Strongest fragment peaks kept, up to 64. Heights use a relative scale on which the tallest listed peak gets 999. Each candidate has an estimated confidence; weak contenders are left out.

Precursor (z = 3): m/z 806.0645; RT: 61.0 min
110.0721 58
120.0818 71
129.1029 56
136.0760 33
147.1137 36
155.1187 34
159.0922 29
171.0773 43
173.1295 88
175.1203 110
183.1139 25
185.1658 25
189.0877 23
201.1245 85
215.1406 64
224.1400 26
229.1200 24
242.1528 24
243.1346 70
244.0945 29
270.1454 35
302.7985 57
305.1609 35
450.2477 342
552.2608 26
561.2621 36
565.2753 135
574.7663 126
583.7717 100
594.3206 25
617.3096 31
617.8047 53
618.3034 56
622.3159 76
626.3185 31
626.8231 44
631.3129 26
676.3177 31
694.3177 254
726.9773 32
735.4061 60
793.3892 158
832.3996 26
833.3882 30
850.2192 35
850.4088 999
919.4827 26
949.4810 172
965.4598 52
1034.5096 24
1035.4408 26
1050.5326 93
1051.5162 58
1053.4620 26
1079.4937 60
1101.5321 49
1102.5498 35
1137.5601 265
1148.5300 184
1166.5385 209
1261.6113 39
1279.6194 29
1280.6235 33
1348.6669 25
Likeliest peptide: LEELHLDDNSISTVGVEDGAFR, firm, 99%
Mods: none | Theoretical neutral mass: 2415.1554 Da | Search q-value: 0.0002 | Residues whose order the peaks leave open: L1-E2, E3-H5, N9-S10, G19-F21
Ions assigned:
110.0721 immonium H
120.0818 immonium F
171.0773 internal-ST-H2O
173.1295 internal-SI-CO
175.1203 y1
183.1139 internal-SI-H2O
189.0877 internal-ST
201.1245 internal-SI
215.1406 a2
229.1200 internal-LD
243.1346 b2
244.0945 internal-DGA
305.1609 y2-NH3
450.2477 y4
565.2753 y5
574.7663 b10-H2O++
583.7717 b10++
617.3096 y12-NH3++
622.3159 b5
631.3129 b11-H2O++
694.3177 y6
735.4061 b6
793.3892 y7
832.3996 y8-H2O
833.3882 y8-NH3
850.4088 y8
949.4810 y9
965.4598 b8
1050.5326 y10
1137.5601 y11
1148.5300 b10-H2O
1166.5385 b10
1261.6113 b11-H2O
1279.6194 b11
1280.6235 b11 iso1

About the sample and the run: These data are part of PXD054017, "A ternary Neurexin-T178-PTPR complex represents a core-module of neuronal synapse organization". Species listed for the study: Mus musculus and Rattus norvegicus. The digesting enzyme was trypsin. MS/MS fragmentation: HCD.